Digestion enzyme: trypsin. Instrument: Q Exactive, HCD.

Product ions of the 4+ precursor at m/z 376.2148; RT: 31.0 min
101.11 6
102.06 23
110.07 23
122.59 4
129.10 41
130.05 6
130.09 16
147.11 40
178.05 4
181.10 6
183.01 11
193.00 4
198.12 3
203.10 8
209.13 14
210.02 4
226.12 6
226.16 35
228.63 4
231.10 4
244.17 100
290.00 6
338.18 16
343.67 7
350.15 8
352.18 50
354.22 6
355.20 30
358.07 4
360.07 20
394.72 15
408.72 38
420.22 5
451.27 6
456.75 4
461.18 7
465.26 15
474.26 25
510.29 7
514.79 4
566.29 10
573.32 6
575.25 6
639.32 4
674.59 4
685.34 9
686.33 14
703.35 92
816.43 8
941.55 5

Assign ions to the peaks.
{"101.11": "a1", "102.06": "immonium E", "110.07": "immonium H", "122.59": "y2^2", "129.10": "y1-H2O", "130.09": "y1-NH3", "147.11": "y1", "198.12": "int. PQ-CO", "203.10": "int. TE-CO", "209.13": "b2-NH3", "226.12": "int. PQ", "226.16": "b2", "228.63": "y4-H2O^2", "231.10": "int. TE", "244.17": "y2", "343.67": "b6-NH3^2", "350.15": "int. PDH", "352.18": "b6^2", "354.22": "b3", "355.20": "y3-H2O", "408.72": "b7^2", "420.22": "b11^3", "451.27": "b4", "456.75": "b8-NH3^2", "465.26": "b8^2", "474.26": "y4", "514.79": "b9^2", "566.29": "b5", "573.32": "y5", "575.25": "int. PQPDH", "685.34": "b6-H2O", "686.33": "b6-NH3", "703.35": "b6", "816.43": "b7"}

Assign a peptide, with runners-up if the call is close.
1. KPQPDHILVTEPK	near certain, 99%

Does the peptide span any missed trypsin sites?
None.

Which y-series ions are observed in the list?
y1, y2, y4 and y5.

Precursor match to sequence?
theoretical_mz=376.2148; error=0.0 ppm.